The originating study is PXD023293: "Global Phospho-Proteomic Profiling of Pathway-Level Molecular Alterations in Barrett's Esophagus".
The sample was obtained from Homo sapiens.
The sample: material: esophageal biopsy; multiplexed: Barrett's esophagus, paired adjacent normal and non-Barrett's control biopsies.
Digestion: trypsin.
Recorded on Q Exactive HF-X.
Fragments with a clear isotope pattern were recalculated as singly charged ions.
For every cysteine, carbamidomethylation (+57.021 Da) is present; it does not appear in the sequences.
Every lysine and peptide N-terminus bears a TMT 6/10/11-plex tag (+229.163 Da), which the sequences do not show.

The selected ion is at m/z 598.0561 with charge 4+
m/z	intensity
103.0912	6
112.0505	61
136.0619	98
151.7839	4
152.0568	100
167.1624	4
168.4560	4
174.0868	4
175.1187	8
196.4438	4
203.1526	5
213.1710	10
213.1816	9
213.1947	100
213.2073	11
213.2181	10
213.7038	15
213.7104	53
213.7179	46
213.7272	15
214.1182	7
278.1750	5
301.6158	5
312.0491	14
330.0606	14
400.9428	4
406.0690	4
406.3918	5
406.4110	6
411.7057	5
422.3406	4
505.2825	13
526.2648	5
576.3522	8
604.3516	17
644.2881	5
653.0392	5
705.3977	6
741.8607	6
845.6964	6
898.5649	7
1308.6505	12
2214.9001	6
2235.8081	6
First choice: STSVTTTSSASVTTTSN[Deamidated]ASGRR - 70%
Observed mass: 2388.195 Da
Peaks accounted for: 175.1187 -> y1; 526.2648 -> y10^2+; 1308.6505 -> y13; 741.8607 -> y15^2+; 505.2825 -> b3; 604.3516 -> b4; 705.3977 -> b5; 576.3522 -> a4